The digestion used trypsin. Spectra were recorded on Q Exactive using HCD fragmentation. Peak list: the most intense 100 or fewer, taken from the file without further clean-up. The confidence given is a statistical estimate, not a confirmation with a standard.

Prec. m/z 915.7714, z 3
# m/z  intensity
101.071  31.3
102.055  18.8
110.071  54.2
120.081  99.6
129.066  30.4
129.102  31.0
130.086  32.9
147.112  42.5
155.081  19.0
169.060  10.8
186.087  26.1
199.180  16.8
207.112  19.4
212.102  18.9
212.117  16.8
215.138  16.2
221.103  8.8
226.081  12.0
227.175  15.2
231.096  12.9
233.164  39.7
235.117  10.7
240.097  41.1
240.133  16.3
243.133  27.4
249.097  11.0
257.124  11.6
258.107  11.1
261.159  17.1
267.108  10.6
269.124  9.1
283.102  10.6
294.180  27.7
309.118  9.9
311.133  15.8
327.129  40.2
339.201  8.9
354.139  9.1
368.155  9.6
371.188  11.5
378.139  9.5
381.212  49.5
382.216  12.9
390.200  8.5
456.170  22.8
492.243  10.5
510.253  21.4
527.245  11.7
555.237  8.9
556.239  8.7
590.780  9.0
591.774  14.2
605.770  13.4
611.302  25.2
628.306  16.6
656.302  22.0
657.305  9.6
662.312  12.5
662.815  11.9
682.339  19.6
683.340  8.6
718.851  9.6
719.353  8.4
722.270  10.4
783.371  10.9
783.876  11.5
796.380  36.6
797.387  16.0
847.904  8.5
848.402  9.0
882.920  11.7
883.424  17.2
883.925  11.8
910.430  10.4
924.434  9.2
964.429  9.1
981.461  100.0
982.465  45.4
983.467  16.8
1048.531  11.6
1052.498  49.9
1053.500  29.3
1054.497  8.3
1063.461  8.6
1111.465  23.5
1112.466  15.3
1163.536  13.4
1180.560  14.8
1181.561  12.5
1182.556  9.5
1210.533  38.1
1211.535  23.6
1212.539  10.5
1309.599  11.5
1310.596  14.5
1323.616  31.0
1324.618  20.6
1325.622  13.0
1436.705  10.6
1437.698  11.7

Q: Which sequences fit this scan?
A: FLEEHPGGDEVLLEQAGQNATESFK
ID confidence: 99%

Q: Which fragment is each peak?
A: 981.461 = y(9) | 120.081 = imm(F) | 110.071 = imm(H) | 1052.498 = y(10) | 381.212 = y(3) | 982.465 = y(9) isotope | 147.112 = y(1) | 240.097 = EQ-H2O internal | 327.129 = PGGD internal | 233.164 = a(2) | 1210.533 = b(11) | 796.380 = y(7) | 130.086 = y(1)-NH3 | 101.071 = imm(Q) | 1323.616 = b(12) | 129.102 = y(1)-H2O | 129.066 = AG internal | 1053.500 = y(10) isotope | 294.180 = y(2) | 243.133 = LE internal | 186.087 = GQ internal | 611.302 = y(5) | 1211.535 = b(11) isotope | 1111.465 = b(10) | 456.170 = PGGDE internal | 656.302 = b(5) | 510.253 = y(4) | 1324.618 = b(12) isotope | 682.339 = y(6) | 155.081 = PG internal | 212.102 = PGG internal | 102.055 = imm(E) | 883.424 = b(16)++ isotope | 261.159 = b(2) | 199.180 = LL-CO internal | 983.467 = y(9) 2nd isotope | 628.306 = a(5) | 215.138 = LE-CO internal | 797.387 = y(7) isotope | 1112.466 = b(10) isotope | 227.175 = LL internal | 1180.560 = y(11) | 1310.596 = y(12) isotope | 1163.536 = y(11)-NH3 | 605.770 = b(11)++ | 1325.622 = b(12) 2nd isotope | 231.096 = TE internal | 382.216 = y(3) isotope | 662.312 = b(12)++ | 1181.561 = y(11) isotope | 662.815 = b(12)++ isotope | 883.925 = b(16)++ 2nd isotope | 1437.698 = b(13) isotope | 882.920 = b(16)++ | 257.124 = QAG internal | 371.188 = LEQ internal | 783.876 = b(14)++ isotope | 1309.599 = y(12) | 258.107 = EQ internal | 249.097 = EH-H2O internal | 783.371 = b(14)++ | 235.117 = HP internal | 1436.705 = b(13) | 267.108 = EH internal | 1212.539 = b(11) 2nd isotope | 492.243 = y(4)-H2O | 657.305 = b(5) isotope | 718.851 = b(13)++ | 1182.556 = y(11) 2nd isotope | 924.434 = y(8) | 590.780 = y(11)++ | 555.237 = PGGDEV internal | 683.340 = y(6) isotope | 390.200 = b(3) | 719.353 = b(13)++ isotope | 1054.497 = y(10) 2nd isotope

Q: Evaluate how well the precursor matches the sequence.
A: Calculated m/z: 915.7716; error: -0.2 ppm.

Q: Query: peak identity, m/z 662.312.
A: Identity of m/z 662.312: b(12)++ - the first 12 residues (FLEEHPGGDEVL), charge 2+.

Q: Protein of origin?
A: Cytochrome b5 (bma-cytb-5.2, A0A0K0JLT9), residues 39 to 63.